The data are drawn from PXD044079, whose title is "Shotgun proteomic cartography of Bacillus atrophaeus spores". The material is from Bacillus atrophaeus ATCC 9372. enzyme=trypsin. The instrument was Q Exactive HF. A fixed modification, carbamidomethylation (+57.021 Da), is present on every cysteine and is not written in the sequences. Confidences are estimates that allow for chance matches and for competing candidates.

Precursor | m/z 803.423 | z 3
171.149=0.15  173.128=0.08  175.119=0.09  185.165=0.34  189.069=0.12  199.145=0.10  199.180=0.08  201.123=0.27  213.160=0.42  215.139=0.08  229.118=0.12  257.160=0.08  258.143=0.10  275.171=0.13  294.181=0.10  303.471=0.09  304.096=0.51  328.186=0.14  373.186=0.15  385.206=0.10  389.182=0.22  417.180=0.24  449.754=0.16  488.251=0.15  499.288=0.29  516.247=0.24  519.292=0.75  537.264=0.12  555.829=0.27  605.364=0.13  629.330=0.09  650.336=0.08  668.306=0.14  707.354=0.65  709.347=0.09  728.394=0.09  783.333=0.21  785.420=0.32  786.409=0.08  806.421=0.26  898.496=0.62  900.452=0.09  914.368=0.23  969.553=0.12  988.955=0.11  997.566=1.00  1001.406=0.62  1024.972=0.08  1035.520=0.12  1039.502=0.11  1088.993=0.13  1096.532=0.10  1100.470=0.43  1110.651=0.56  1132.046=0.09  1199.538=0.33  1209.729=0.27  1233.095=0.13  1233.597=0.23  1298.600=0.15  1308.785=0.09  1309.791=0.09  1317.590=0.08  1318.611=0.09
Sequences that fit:
- RILSEEGLVIVVVSMDMNEFK | confident
Modified residues: none | Monoisotopic mass: 2407.2491 Da | Explained intensity: 55% | Cleavages seen: 13 of 20 | Protein match: Ribonuclease J (rnj, A0ABM5LVU7) | Order taken from the database: R1-E6, N18-E19, F20-K21
Peak annotations:
171.149=0.15 [internal VV-CO]  173.128=0.08 [internal LS-CO]  175.119=0.09 [unassigned]  185.165=0.34 [internal LV-CO]  189.069=0.12 [unassigned]  199.145=0.10 [internal VV]  199.180=0.08 [unassigned]  201.123=0.27 [internal LS]  213.160=0.42 [internal LV]  215.139=0.08 [unassigned]  229.118=0.12 [unassigned]  257.160=0.08 [unassigned]  258.143=0.10 [unassigned]  275.171=0.13 [unassigned]  294.181=0.10 [y2]  303.471=0.09 [unassigned]  304.096=0.51 [unassigned]  328.186=0.14 [unassigned]  373.186=0.15 [unassigned]  385.206=0.10 [unassigned]  389.182=0.22 [unassigned]  417.180=0.24 [unassigned]  449.754=0.16 [b8++]  488.251=0.15 [unassigned]  499.288=0.29 [b9++]  516.247=0.24 [unassigned]  519.292=0.75 [unassigned]  537.264=0.12 [y4]  555.829=0.27 [b10++]  605.364=0.13 [b11++]  629.330=0.09 [unassigned]  650.336=0.08 [unassigned]  668.306=0.14 [y5]  707.354=0.65 [unassigned]  709.347=0.09 [unassigned]  728.394=0.09 [b6]  783.333=0.21 [y6]  785.420=0.32 [b7]  786.409=0.08 [unassigned]  806.421=0.26 [unassigned]  898.496=0.62 [b8]  900.452=0.09 [unassigned]  914.368=0.23 [y7]  969.553=0.12 [unassigned]  988.955=0.11 [unassigned]  997.566=1.00 [b9]  1001.406=0.62 [y8]  1024.972=0.08 [unassigned]  1035.520=0.12 [unassigned]  1039.502=0.11 [unassigned]  1088.993=0.13 [unassigned]  1096.532=0.10 [unassigned]  1100.470=0.43 [y9]  1110.651=0.56 [b10]  1132.046=0.09 [unassigned]  1199.538=0.33 [y10]  1209.729=0.27 [b11]  1233.095=0.13 [unassigned]  1233.597=0.23 [unassigned]  1298.600=0.15 [y11]  1308.785=0.09 [b12]  1309.791=0.09 [b12 iso1]  1317.590=0.08 [unassigned]  1318.611=0.09 [unassigned]